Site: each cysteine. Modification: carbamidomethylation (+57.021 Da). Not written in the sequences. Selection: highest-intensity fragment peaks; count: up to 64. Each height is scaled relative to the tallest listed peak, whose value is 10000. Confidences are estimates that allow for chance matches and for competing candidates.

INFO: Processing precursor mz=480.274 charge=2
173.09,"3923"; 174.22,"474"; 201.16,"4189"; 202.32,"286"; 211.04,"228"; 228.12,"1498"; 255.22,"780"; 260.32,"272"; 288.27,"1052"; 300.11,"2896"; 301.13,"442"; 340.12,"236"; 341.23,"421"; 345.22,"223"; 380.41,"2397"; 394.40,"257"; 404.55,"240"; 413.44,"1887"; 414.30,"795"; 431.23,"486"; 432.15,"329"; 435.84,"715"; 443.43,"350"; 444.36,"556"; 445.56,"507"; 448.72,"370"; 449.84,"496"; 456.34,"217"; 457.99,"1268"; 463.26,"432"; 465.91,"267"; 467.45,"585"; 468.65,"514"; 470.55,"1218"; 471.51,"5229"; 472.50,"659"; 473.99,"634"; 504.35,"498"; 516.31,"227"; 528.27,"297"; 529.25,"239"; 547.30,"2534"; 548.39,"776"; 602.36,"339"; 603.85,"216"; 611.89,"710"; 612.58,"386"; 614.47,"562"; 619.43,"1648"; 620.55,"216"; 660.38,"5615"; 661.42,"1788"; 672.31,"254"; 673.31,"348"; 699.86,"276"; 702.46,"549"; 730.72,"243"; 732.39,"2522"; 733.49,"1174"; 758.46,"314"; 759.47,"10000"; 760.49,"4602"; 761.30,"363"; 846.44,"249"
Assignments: 260.32 y2, 547.30 y5, 660.38 y6, 759.47 y7, 380.41 y7^2+, 201.16 b2, 300.11 b3, 413.44 b4, 528.27 b5, 173.09 a2, 471.51 p-H2O^2+, 548.39 y5 isotope, 661.42 y6 isotope, 760.49 y7 isotope
Top hit: SIVIN[+0.9840]GDLK, probability 98%
Modified residues: deamidation on N5 | Theoretical neutral mass: 958.5335 Da | Order not fixed by the main ion series: S1-I2, G6-D7, L8-K9

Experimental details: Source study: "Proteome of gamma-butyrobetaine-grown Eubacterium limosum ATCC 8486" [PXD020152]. The sample comes from Eubacterium limosum. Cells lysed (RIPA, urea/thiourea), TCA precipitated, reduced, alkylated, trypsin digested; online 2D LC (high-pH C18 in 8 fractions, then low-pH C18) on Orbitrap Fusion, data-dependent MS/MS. The sample: strain: ATCC 8486; genome: CP019962.1; material: cells; treatment: gamma-butyrobetaine as growth substrate; dose: 50 mM; medium: defined anaerobic low salt medium. Digestion was done with trypsin. Run on Orbitrap Fusion. Expect fragment mass errors of up to 0.5 m/z.